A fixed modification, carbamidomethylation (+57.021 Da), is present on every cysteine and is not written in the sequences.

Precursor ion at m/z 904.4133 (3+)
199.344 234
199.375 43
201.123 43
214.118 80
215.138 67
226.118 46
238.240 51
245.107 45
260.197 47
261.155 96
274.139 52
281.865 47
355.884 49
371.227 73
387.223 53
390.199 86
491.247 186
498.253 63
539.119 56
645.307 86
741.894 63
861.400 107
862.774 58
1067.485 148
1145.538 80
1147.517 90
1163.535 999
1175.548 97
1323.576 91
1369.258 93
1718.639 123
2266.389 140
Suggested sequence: IEKDEVM(+15.99)SLNVNCPSCNTLTENK
Match confidence: 90%
Precursor error: -2.5 ppm
Share of listed intensity explained: 56%
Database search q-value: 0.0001
Organism: Schistosoma mansoni
Neutral mass: 2710.218 Da
Order taken from the database: I1-K3, D4-M7, S8-N10, V11-N12, P14-L19, N22-K23
Assignments:
199.344 234 unknown
199.375 43 unknown
201.123 43 int SL
214.118 80 int NV
215.138 67 a2
226.118 46 unknown
238.240 51 unknown
245.107 45 unknown
260.197 47 unknown
261.155 96 y2
274.139 52 unknown
281.865 47 unknown
355.884 49 unknown
371.227 73 b3
387.223 53 unknown
390.199 86 y3
491.247 186 y4
498.253 63 unknown
539.119 56 unknown
645.307 86 unknown
741.894 63 unknown
861.400 107 b7
862.774 58 unknown
1067.485 148 unknown
1145.538 80 y10-H2O
1147.517 90 unknown
1163.535 999 y10
1175.548 97 b10
1323.576 91 y11
1369.258 93 unknown
1718.639 123 unknown
2266.389 140 unknown

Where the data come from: The biological source of the sample is Schistosoma mansoni. Experimental condition: material: esophageal fragment of adult worm; time: adult, 45 days after mouse infection. Protein cleavage by trypsin. MS/MS acquired on Q Exactive HF.